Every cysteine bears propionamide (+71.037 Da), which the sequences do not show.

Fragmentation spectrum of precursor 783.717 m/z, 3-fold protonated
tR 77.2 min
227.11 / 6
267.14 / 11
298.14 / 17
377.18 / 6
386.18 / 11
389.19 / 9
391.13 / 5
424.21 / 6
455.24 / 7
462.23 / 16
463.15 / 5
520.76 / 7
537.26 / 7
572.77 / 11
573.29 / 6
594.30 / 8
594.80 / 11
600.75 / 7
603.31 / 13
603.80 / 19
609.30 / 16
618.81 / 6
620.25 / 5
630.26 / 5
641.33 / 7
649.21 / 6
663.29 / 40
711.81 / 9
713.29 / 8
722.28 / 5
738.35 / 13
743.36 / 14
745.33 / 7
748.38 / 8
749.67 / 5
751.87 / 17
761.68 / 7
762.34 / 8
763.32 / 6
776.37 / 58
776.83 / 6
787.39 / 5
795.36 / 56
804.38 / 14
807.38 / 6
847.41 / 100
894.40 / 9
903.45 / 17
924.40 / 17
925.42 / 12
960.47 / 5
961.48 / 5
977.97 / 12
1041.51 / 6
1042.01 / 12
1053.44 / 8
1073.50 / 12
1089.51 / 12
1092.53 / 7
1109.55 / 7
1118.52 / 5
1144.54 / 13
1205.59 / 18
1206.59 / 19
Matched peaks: y2 = 267.14 | y6 = 807.38 | y7 = 894.40 | y10 = 1205.59 | y10^2 = 603.31 | y13^2 = 751.87 | y14^2 = 787.39 | b3 = 386.18 | b5 = 663.29 | b6 = 776.37 | b7 = 847.41 | b7^2 = 424.21 | b9 = 1073.50 | b9^2 = 537.26 | b10 = 1144.54 | b10^2 = 572.77 | b17^2 = 977.97 | b18^2 = 1042.01 | b19^2 = 1092.53 | y3-H2O = 377.18 | y10-H2O^2 = 594.30 | y10-NH3^2 = 594.80 | y13-NH3^2 = 743.36 | a6 = 748.38 | internal APE = 298.14 | internal YNIA = 462.23 | y10^2 isotope = 603.80 | y10 isotope = 1206.59
Match: THFYNIAPEAPTLSHFQQTF [confident]
Modified residues: none; Explained intensity: 59%; Bond coverage: 11 of 19; Protein: ELMO domain-containing protein 1 (ELMOD1, Q8N336); Protein positions: 258-277; Precursor neutral mass: 2348.129 Da; Termini: one end was not made by the enzyme; Residues whose order the peaks leave open: T1-F3, Y4-N5, P8-E9, P11-L13, H15-Q17

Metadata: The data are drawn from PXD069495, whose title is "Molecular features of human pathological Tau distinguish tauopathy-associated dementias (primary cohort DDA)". Sample from Homo sapiens. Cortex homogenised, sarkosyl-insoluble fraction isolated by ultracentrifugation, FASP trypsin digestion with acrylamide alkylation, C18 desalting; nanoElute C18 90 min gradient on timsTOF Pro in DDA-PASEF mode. Recorded for this sample: material: cerebral cortex; clinical group: chronic traumatic encephalopathy; extract: sarkosyl-insoluble fraction. Digestion protease: trypsin. Instrument = timsTOF Pro.